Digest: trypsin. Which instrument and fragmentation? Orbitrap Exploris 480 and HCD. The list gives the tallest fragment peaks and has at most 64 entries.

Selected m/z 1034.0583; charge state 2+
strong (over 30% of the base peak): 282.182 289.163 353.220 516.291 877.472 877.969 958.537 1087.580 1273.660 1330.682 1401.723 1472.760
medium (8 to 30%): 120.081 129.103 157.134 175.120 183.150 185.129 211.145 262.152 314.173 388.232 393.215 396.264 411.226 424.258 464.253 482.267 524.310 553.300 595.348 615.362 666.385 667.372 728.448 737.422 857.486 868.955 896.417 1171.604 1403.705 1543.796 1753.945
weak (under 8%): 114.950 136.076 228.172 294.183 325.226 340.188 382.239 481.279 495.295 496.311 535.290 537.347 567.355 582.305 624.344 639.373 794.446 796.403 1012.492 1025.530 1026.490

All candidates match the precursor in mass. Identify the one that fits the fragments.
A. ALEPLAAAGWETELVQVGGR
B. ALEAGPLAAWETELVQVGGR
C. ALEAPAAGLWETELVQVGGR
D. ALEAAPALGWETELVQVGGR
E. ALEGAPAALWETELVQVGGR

Select A (ALEPLAAAGWETELVQVGGR).

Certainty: 99%
What each peak is:
- a2, 157.134
- y1, 175.120
- internal-PL-28, 183.150
- b2, 185.129
- internal-PL, 211.145
- internal-PLA, 282.182
- y3, 289.163
- b3, 314.173
- internal-LEP, 340.188
- internal-PLAA, 353.220
- y4, 388.232
- b4-18, 393.215
- b4, 411.226
- internal-PLAAA, 424.258
- internal-PLAAAG, 481.279
- y5, 516.291
- b5, 524.310
- y10-18^2, 535.290
- a6, 567.355
- b6, 595.348
- y6, 615.362
- b7, 666.385
- y7, 728.448
- b8, 737.422
- b9, 794.446
- y8, 857.486
- y17-17^2, 868.955
- y17^2, 877.472
- y17^2 iso1, 877.969
- y9, 958.537
- precursor-17^2, 1025.530
- y10, 1087.580
- y11, 1273.660
- y12, 1330.682
- y13, 1401.723
- y14, 1472.760
- y15, 1543.796
- y17, 1753.945